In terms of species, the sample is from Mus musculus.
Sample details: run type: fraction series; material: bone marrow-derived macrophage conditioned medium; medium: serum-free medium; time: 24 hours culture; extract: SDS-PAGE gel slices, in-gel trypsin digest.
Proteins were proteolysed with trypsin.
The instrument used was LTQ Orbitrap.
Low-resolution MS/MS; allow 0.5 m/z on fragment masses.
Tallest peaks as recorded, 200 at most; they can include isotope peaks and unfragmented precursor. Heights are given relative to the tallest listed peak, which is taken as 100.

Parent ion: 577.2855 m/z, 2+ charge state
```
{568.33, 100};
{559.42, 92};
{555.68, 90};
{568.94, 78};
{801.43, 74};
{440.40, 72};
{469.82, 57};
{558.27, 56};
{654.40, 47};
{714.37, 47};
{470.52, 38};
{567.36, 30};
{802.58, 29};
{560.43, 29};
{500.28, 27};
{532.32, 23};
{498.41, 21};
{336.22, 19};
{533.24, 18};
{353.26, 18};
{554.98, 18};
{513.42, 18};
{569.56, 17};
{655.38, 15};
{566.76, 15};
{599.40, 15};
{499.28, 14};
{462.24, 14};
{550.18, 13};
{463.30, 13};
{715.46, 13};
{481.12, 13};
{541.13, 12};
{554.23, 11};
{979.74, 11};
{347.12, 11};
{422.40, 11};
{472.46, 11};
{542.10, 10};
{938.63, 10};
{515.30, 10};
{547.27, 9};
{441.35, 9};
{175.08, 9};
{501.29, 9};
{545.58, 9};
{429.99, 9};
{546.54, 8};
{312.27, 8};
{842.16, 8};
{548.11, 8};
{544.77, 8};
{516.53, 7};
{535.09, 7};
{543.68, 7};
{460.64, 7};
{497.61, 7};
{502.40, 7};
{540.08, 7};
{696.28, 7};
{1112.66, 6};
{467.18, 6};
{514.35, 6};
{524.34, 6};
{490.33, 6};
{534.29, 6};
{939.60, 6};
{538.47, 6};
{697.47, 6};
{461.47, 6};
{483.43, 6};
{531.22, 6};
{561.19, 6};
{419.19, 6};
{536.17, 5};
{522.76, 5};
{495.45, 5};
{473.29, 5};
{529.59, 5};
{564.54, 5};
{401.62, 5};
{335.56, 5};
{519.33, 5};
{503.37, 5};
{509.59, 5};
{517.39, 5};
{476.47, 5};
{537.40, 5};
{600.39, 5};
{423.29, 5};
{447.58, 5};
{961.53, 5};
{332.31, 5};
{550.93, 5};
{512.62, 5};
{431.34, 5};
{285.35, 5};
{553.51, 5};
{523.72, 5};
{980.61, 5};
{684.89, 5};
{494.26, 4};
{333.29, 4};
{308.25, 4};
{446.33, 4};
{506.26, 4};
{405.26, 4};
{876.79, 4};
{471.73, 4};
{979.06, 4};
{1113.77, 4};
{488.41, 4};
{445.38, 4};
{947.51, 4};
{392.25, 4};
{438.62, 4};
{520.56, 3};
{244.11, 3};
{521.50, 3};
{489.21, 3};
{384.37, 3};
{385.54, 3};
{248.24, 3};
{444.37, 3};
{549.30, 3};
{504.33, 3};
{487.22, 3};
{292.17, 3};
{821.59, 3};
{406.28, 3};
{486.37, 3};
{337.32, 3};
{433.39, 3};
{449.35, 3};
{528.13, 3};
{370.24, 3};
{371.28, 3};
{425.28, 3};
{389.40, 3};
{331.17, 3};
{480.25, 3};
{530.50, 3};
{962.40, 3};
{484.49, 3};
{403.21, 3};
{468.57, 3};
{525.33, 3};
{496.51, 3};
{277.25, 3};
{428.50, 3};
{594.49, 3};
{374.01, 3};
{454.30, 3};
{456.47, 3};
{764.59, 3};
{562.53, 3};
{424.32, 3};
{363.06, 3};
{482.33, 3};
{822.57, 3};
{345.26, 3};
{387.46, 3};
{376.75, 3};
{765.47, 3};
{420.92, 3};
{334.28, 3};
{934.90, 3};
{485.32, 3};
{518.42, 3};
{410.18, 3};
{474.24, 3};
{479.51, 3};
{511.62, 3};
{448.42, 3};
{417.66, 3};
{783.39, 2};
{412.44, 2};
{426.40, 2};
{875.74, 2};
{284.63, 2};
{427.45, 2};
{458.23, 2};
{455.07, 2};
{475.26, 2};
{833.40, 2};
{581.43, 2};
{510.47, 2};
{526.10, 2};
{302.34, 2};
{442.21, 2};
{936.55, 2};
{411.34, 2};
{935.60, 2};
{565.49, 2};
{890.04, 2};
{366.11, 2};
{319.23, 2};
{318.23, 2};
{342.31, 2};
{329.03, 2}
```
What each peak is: 175.08 -> y1 +R; 312.27 -> y2 +H; 440.40 -> y3 +Q; 654.40 -> y5 +VD; 801.43 -> y6 +F; 938.63 -> y7 +H; 469.82 -> y7^2; 498.41 -> y8^2 +G; 353.26 -> b3 +[Carbamidomethyl]-TGH; 500.28 -> b4 +F; 599.40 -> b5 +V; 714.37 -> b6 +D; 961.53 -> b8-18; 568.33 -> parent-18^2; 441.35 -> y3 isotope; 501.29 -> b4 isotope; 600.39 -> b5 isotope; 655.38 -> y5 isotope; 715.46 -> b6 isotope; 802.58 -> y6 isotope; 939.60 -> y7 isotope
Putative peptide: [Carbamidomethyl]-TGHFVDQHR (80%)